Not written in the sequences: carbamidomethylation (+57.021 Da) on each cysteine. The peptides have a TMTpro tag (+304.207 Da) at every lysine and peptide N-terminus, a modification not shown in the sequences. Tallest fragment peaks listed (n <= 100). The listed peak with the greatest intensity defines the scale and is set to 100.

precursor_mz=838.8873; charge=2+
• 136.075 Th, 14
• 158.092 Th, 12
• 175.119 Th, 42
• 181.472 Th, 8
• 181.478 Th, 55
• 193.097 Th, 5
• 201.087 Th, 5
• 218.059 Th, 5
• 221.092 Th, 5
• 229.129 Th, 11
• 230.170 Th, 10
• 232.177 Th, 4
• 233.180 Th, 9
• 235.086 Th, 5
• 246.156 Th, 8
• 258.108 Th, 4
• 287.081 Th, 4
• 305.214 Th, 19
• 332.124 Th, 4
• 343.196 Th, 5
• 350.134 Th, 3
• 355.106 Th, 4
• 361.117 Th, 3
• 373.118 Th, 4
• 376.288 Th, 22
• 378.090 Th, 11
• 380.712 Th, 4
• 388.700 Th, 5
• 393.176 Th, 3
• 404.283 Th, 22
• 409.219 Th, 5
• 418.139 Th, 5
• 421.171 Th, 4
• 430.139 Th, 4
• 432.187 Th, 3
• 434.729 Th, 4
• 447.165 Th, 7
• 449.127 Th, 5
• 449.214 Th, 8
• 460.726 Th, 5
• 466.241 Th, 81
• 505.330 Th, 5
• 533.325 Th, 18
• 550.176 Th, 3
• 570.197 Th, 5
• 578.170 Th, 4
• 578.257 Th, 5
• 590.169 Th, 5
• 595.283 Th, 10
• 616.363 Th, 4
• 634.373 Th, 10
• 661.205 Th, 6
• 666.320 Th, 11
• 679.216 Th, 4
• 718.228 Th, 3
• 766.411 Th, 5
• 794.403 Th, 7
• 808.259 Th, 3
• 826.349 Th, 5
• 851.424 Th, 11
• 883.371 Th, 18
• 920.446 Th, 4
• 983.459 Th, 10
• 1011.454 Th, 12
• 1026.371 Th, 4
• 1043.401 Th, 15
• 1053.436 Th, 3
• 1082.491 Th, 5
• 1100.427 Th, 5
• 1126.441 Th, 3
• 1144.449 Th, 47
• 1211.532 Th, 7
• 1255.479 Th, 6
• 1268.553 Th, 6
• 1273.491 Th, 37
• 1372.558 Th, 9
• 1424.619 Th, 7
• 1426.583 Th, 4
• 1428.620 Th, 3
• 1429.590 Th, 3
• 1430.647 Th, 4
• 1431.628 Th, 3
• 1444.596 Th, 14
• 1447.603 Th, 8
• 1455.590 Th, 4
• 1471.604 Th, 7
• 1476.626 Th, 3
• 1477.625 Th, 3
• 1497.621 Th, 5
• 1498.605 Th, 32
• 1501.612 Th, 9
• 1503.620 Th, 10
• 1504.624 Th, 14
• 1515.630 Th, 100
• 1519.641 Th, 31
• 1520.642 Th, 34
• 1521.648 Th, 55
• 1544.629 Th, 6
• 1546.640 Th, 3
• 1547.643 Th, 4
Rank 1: VETCGCAEGYAR (confidence 99%)
Theoretical neutral mass: 1675.7619 Da | Share of listed intensity explained: 50% | Cleavages seen: 11 of 11 | Precursor neutral mass: 1675.760 Da | Stretches of unproven order: none
What each peak is: 136.08 = Imm-Y, 158.09 = y(1)-NH3, 175.12 = y(1), 193.10 = int GY-CO, 201.09 = int AE, 218.06 = int CG, 221.09 = int GY, 229.13 = y(2)-NH3, 246.16 = y(2), 258.11 = int AEG, 305.21 = tag ion, 332.12 = int EGY-H2O, 350.13 = int EGY, 361.12 = int CAE, 376.29 = a(1), 378.09 = int CGC, 404.28 = b(1), 409.22 = y(3), 418.14 = int GCAE, 421.17 = int AEGY, 449.13 = int CGCA, 449.21 = y(4)-NH3, 466.24 = y(4), 505.33 = a(2), 533.33 = b(2), 578.26 = y(5)-NH3, 595.28 = y(5), 616.36 = b(3)-H2O, 634.37 = b(3), 666.32 = y(6), 766.41 = a(4), 794.40 = b(4), 826.35 = y(7), 851.42 = b(5), 883.37 = y(8), 983.46 = a(6), 1011.45 = b(6), 1026.37 = y(9)-NH3, 1043.40 = y(9), 1082.49 = b(7), 1126.44 = y(10)-H2O, 1144.45 = y(10), 1211.53 = b(8), 1255.48 = y(11)-H2O, 1268.55 = b(9), 1273.49 = y(11), 1431.63 = b(10)

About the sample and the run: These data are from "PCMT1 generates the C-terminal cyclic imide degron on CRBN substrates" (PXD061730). Organisms in this study: Homo sapiens and Mus musculus. Experimental condition: run type: fraction series; material: hippocampus; tmt channels: wild type and Crbn knockout mice (4 each); fraction: 10. Digestion of the proteins employed trypsin. Instrument: Orbitrap Eclipse, HCD.